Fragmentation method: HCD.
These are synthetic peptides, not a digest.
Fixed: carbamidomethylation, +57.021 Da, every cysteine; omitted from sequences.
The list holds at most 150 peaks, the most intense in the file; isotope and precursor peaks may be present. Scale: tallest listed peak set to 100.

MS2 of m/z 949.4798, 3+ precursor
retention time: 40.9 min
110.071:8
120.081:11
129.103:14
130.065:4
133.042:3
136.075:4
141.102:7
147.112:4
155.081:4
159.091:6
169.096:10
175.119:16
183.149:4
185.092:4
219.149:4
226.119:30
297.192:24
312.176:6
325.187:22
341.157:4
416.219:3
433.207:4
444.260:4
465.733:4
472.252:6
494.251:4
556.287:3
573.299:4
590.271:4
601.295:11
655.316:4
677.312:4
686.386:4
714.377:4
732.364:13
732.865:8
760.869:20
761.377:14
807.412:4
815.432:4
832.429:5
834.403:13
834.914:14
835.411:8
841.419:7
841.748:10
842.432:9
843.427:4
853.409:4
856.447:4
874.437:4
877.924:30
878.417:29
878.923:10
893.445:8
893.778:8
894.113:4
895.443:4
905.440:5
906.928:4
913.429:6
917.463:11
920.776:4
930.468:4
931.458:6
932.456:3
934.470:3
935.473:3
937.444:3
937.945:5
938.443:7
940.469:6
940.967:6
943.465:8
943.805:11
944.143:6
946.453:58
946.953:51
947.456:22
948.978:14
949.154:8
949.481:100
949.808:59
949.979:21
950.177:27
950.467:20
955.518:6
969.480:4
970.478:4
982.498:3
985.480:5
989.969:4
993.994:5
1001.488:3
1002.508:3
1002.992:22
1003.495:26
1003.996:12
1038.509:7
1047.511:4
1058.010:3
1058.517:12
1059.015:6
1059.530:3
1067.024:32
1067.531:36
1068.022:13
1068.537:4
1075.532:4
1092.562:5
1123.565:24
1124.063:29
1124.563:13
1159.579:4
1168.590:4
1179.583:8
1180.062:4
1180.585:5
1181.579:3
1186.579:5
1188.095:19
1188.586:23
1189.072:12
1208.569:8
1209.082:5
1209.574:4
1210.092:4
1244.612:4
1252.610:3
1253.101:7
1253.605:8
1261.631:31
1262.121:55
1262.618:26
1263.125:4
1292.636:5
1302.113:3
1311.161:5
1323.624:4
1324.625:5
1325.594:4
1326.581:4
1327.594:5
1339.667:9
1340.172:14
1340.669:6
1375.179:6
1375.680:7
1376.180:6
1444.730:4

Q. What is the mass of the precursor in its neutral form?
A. 2845.418 Da, i.e. (m/z − 1.00728) × 3.

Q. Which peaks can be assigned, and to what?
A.
- y1, 175.119
- y5, 590.271
- y6, 677.312
- y8, 930.468
- y8^2, 465.733
- y9, 1001.488
- y10, 1058.517
- y13^2, 655.316
- y15^2, 732.364
- y16^2, 760.869
- y17^2, 834.403
- y18^2, 877.924
- y19^2, 946.453
- y20^2, 1002.992
- y21^2, 1067.024
- y22^2, 1123.565
- y23^2, 1188.095
- y24^2, 1261.631
- y25^2, 1311.161
- y25^3, 874.437
- y26^2, 1339.667
- y26^3, 893.445
- y27^2, 1375.179
- b2, 169.096
- b3, 226.119
- b4, 325.187
- b5, 472.252
- b6, 601.295
- b7, 714.377
- b8, 842.432
- b9, 955.518
- b10, 1092.562
- y8-NH3, 913.429
- y13-NH3, 1292.636
- y19-H2O^2, 937.444
- y19-NH3^2, 937.945
- y20-H2O^2, 993.994
- y21-H2O^2, 1058.010
- y23-NH3^2, 1179.583
- y24-H2O^2, 1252.610
- y24-NH3^2, 1253.101
- b24-H2O^2, 1168.590
- a2, 141.102
- a4, 297.192
- a5, 444.260
- a6, 573.299
- a7, 686.386
- precursor-H2O^3, 943.465
- precursor^3, 949.481
- internal GP, 155.081
- internal SP, 185.092
- internal GVFE, 433.207
- immonium H, 110.071
- immonium F, 120.081
- immonium C(cam), 133.042
- y15^2 iso1, 732.865
- y16^2 iso1, 761.377
- y26^3 iso1, 893.778
- y26^3 iso2, 894.113
- y19-NH3^2 iso1, 938.443
- precursor-H2O^3 iso1, 943.805
- precursor-H2O^3 iso2, 944.143
- y19^2 iso1, 946.953
- y19^2 iso2, 947.456
- precursor^3 iso1, 949.808
- y20^2 iso1, 1003.495
- y20^2 iso2, 1003.996
- y21^2 iso1, 1067.531
- y22^2 iso1, 1124.063
- y22^2 iso2, 1124.563
- y23^2 iso1, 1188.586
- y24-NH3^2 iso1, 1253.605
- y26^2 iso1, 1340.172
- y26^2 iso2, 1340.669
- y27^2 iso1, 1375.680
- y27^2 iso2, 1376.180

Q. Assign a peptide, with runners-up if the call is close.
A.
- PAGVFELQIHSFGPGPGPGAPRSPCSAR [0.99]